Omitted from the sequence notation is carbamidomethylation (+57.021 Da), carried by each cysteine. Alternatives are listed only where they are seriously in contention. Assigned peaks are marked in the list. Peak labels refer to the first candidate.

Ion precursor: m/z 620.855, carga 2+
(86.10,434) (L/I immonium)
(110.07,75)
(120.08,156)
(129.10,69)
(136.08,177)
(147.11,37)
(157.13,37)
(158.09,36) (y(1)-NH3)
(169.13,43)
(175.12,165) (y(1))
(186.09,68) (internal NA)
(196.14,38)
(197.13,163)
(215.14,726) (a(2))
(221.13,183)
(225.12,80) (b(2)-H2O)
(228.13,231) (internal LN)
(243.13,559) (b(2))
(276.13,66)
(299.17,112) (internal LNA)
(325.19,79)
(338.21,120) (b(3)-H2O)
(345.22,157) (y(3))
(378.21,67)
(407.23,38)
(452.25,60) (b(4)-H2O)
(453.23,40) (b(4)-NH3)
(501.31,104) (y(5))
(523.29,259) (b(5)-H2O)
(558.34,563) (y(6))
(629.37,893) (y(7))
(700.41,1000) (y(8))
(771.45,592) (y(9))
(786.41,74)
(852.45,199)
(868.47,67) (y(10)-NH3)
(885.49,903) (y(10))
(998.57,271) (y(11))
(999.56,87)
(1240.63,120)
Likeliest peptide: ELLNAAAGGVGIR
Confidence: firm, 99%
Calculated mass: 1239.6935 Da; Share of listed intensity explained: 81%; Cleavages seen: 9 of 12; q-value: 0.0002; Species: Sordaria macrospora; Residues the ladder does not order: E1-L2, G9-V10, G11-I12

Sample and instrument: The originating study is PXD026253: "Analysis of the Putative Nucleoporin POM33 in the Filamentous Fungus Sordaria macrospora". The sample analysed here came from Sordaria macrospora. Conditions of this sample: material: mycelium; medium: biomalt maize medium (BMM), liquid; time: 3 days growth; extract: anti-TagRFP-T pulldown, in-gel tryptic digest. The digest was prepared with trypsin. Data were collected on Q Exactive HF. Multiply charged fragments may be listed at their singly charged m/z, since the data were charge-deconvoluted.